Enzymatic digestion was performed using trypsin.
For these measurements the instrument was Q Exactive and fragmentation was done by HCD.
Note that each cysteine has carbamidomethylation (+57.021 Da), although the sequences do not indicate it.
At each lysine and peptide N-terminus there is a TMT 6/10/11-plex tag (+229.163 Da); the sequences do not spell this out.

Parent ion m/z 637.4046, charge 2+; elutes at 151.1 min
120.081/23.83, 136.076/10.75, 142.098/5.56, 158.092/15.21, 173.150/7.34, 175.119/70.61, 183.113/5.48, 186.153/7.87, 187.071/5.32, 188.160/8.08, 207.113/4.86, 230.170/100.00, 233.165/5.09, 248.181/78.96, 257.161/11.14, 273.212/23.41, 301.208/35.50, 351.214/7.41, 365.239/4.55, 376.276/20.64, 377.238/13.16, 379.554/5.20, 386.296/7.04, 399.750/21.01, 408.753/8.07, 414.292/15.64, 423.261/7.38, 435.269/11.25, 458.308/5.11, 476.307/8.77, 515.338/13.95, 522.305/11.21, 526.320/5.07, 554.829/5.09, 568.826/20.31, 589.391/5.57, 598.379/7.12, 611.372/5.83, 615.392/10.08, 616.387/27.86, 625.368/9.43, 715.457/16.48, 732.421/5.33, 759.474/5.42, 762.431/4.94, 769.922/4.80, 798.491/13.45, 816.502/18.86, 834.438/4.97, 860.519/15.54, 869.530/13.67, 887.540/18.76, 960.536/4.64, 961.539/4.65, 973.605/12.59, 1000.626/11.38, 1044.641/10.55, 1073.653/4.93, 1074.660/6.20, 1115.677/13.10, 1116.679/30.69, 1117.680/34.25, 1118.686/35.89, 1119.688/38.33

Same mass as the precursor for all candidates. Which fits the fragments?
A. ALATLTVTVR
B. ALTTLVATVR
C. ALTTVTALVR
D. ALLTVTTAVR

Best fit: C

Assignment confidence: very high, 99%
Fragment matches:
whole tag: 230.170
y1: 175.119
b1: 301.208
b4: 616.387
a1: 273.212
b6: 816.502
b7: 887.540
b5: 715.457
b2: 414.292
y8: 860.519
y1-NH3: 158.092
b3: 515.338
b7-H2O: 869.530
b6-H2O: 798.491
y9: 973.605
b8: 1000.626
y2-NH3: 257.161
b4-H2O: 598.379
a2: 386.296
y7: 759.474
y4: 458.308